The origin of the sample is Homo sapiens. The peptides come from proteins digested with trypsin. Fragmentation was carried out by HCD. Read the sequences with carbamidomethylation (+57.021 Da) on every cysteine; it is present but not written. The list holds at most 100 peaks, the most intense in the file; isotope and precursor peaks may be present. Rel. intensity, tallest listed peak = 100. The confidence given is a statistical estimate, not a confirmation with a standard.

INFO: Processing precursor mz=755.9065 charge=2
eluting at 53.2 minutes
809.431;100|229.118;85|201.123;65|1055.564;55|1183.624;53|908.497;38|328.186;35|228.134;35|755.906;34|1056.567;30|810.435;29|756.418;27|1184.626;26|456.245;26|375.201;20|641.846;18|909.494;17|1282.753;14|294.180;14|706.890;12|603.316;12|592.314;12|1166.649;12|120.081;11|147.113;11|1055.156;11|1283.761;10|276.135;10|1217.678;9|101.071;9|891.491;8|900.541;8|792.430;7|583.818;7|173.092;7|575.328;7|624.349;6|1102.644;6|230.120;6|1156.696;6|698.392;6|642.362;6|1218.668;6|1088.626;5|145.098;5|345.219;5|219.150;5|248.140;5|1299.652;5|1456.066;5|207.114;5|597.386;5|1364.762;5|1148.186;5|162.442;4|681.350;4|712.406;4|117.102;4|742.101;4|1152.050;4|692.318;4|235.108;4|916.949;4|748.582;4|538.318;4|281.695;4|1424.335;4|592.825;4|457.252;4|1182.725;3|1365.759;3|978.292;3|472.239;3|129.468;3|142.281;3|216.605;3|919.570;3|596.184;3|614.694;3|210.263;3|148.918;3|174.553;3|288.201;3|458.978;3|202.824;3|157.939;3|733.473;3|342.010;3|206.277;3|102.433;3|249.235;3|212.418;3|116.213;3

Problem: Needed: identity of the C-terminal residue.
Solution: K, that is, lysine.

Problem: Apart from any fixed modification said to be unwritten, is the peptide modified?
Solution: No, none.

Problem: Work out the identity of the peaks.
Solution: y1 147.113; y2 294.180; y6 809.431; y7 908.497; y8 1055.564; y9 1183.624; y9^2 592.314; y10^2 641.846; y11^2 698.392; b2 229.118; b3 328.186; b4 456.245; b5 603.316; a2 201.123; precursor^2 755.906; internal VQ 228.134; internal QF-28 248.140; internal QF 276.135; internal VQF 375.201; Imm-Q 101.071; Imm-F 120.081; b2 M+1 230.120; b4 M+1 457.252; y6 M+1 810.435; y7 M+1 909.494; y8 M+1 1056.567; y9 M+1 1184.626

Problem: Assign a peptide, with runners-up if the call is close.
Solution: DIVQFVPFRDFK (90%)

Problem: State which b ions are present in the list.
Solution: b2, b3, b4 and b5.

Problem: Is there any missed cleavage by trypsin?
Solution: Number missed: 1, directly after R9.